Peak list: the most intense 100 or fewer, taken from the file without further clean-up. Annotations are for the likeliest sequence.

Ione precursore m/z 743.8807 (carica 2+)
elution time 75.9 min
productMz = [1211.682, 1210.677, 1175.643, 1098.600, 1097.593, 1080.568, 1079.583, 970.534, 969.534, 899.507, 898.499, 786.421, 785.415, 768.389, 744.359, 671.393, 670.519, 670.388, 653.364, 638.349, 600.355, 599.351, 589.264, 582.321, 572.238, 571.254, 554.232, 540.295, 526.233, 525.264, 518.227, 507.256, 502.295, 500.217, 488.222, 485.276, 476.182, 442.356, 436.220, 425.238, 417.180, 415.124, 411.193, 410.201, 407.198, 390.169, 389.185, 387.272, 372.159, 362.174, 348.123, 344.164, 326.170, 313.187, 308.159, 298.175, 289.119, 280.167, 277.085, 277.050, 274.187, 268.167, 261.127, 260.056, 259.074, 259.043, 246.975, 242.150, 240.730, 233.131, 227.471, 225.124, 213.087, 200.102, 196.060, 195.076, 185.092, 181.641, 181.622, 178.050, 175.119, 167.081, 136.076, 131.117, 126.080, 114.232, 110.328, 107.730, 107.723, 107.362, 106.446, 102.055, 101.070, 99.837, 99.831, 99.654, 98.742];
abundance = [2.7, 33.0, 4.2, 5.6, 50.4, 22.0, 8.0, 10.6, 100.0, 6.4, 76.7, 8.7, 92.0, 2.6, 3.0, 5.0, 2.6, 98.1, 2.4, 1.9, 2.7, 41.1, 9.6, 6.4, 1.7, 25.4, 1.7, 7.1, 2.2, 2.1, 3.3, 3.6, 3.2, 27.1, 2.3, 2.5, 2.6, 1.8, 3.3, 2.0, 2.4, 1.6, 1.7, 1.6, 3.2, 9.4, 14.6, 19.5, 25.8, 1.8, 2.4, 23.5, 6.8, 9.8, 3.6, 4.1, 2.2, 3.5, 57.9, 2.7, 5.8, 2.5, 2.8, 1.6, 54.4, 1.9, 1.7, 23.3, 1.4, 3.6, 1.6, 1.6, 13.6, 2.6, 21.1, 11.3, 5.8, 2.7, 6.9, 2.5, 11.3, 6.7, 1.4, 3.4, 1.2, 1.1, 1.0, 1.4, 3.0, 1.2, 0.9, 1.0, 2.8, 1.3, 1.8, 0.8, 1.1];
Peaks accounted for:
ion	m/z
y1 +R	175.119
y2 +V	274.187
y3 +I	387.272
y4 +D	502.295
y5 +P	599.351
y6 +A	670.388
y7 +D	785.415
y8 +I	898.499
y9 +A	969.534
y9(2+)	485.276
y10 +Q	1097.593
y11 +I	1210.677
b2 +EM[Oxidation]	277.085
b3 +I	390.169
b4 +Q	518.227
b5 +A	589.264
y5-NH3	582.321
y6-NH3	653.364
y7-NH3	768.389
y10-H2O	1079.583
y10-NH3	1080.568
y10-H2O(2+)	540.295
b2-CH4SO	213.087
b2-H2O	259.074
b3-CH4SO	326.170
b3-H2O	372.159
b4-H2O	500.217
b5-CH4SO	525.264
b5-H2O	571.254
b5-NH3	572.238
b6-CH4SO	638.349
a1	102.055
a3	362.174
internal-QA	200.102
internal-M[Oxidation]I-CO	233.131
internal-IQ	242.150
internal-M[Oxidation]I	261.127
internal-IQA	313.187
internal-M[Oxidation]IQ	389.185
internal-PDIV	425.238
immonium Q	101.070
y5+i	600.355
y6+i	671.393
y7+i	786.421
y8+i	899.507
y9+i	970.534
y10+i	1098.600
y11+i	1211.682
Top candidate: EM[Oxidation]IQAIDAPDIVR
Chance of being right: 99%
Mass error: -1.9 ppm
Intensity explained: 85%
Cleavages seen: 11 of 12
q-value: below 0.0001
Neutral mass: 1485.747 Da
Residues the ladder does not order: E1-M2

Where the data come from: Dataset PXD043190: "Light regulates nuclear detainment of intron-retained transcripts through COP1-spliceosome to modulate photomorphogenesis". Sample: Arabidopsis thaliana. Conditions of this sample: genotype: DCS1 overexpression (YFP tag); treatment: immunoprecipitation bait DCS1 (YFP tag). Enzyme: trypsin. Fragmentation: HCD; instrument: Orbitrap Fusion.